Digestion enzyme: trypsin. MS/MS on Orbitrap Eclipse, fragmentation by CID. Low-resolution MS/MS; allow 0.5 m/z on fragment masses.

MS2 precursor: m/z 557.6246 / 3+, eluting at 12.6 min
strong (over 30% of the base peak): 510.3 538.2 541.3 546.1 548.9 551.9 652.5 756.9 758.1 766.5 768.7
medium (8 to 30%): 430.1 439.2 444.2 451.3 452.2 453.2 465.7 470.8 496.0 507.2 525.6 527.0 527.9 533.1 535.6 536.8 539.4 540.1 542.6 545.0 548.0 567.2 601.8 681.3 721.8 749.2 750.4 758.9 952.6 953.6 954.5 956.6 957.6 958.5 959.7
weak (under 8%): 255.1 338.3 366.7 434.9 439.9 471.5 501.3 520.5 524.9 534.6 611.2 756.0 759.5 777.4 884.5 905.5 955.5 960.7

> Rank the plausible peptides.
(tmtpro)-MMNSHNNSK(tmtpro)
Estimated confidence: 0.99

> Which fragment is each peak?
m/z 451.3: y1 +K(tmtpro)
m/z 538.2: y2 +S
m/z 652.5: y3 +N
m/z 766.5: y4 +N
m/z 496.0: y6^2 +SH
m/z 681.3: b3 +(tmtpro)-MMN
m/z 905.5: b5 +SH
m/z 453.2: b5^2
m/z 510.3: b6^2 +N
m/z 520.5: y2-H2O
m/z 750.4: b4-H2O
m/z 501.3: b6-H2O^2
m/z 567.2: b2 or b7^2
m/z 551.9: precursor-H2O^3